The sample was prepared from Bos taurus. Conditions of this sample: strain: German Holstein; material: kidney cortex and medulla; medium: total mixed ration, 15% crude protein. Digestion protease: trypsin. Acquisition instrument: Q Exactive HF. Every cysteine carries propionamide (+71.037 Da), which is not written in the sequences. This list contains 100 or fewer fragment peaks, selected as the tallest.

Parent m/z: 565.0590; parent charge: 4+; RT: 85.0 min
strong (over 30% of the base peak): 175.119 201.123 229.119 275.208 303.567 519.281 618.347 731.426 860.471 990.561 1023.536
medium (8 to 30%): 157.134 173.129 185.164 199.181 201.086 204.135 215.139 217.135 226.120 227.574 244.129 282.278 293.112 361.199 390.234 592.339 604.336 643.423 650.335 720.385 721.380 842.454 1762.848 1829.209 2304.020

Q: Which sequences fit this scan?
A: VEELLHVIGPFYEIVEDKK, 0.99

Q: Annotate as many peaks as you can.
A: 201.123 a2, 229.119 b2, 244.129 int(DK), 275.208 y2, 293.112 int(YE), 361.199 b6^2+, 390.234 y3, 519.281 y4, 618.347 y5, 721.380 b6, 731.426 y6, 842.454 y7-H2O, 860.471 y7, 990.561 b9, 1023.536 y8

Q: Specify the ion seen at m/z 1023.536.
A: m/z 1023.536 is due to y8, that is, the last 8 residues (YEIVEDKK), charge 1+.

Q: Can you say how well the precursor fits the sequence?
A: Error in ppm: +1.2 (calculated m/z 565.0583).

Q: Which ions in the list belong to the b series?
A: b2, b6 and b9.